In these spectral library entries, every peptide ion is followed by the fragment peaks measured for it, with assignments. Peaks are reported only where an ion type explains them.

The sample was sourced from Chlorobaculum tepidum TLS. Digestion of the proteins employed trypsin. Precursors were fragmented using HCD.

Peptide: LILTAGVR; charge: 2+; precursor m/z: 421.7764
187.144,3.4 [int(LT-CO)]
197.129,3.3 [int(LT-H2O)]
199.181,73.7 [a2]
215.139,4.2 [int(LT)]
227.175,21.5 [b2]
228.134,2.0 [int(AGV)]
230.113,3.2 [int(TAG)]
257.161,3.2 [y2-NH3]
314.182,5.9 [y3-NH3]
329.182,2.8 [int(TAGV)]
331.209,4.9 [y3]
343.198,1.8 [int(LTAG)]
385.220,4.4 [y4-NH3]
402.246,15.6 [y4]
486.267,2.6 [y5-NH3]
503.294,36.9 [y5]
598.368,8.3 [y6-H2O]
599.356,3.2 [y6-NH3]
616.378,100.0 [y6]
729.461,11.0 [y7]
Estimated confidence: confident, 99%

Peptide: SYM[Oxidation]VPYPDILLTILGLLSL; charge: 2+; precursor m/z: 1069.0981
201.123,22.7 [y2-H2O]
219.134,19.7 [y2]
223.107,11.8 [a2]
251.102,14.9 [b2]
284.197,21.0 [int(ILG)]
326.171,23.2 [int(PDI)]
332.218,7.8 [y3]
334.140,10.9 [b3-CH4SO]
371.229,13.5 [int(GLLS)]
380.127,13.2 [b3-H2O]
397.281,9.9 [int(ILGL)]
398.138,100.0 [b3]
439.253,16.9 [int(PDIL)]
469.210,11.1 [a4]
473.203,20.3 [int(PYPD)]
497.206,34.0 [b4]
552.341,17.2 [int(PDILL)]
586.286,14.2 [int(PYPDI)]
594.263,9.4 [b5]
653.385,13.1 [int(PDILLT)]
699.372,33.0 [int(PYPDIL)]
757.326,9.1 [b6]
1082.489,11.0 [b9]
1195.572,8.9 [b10]
1391.687,7.6 [b12-H2O]
1392.683,11.2 [b12-H2O 13C]
Estimated confidence: confident, 99%

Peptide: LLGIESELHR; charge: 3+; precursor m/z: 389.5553
199.180,68.3 [a2]
277.652,7.0 [y4^2]
295.150,11.6 [y2-NH3]
312.178,29.1 [y2]
376.688,14.9 [y6-H2O^2]
425.262,37.4 [y3]
554.305,12.2 [y4]
623.324,10.9 [y5-H2O]
641.337,70.2 [y5]
752.367,25.0 [y6-H2O]
770.379,100.0 [y6]
940.489,17.8 [y8]
Estimated confidence: confident, 99%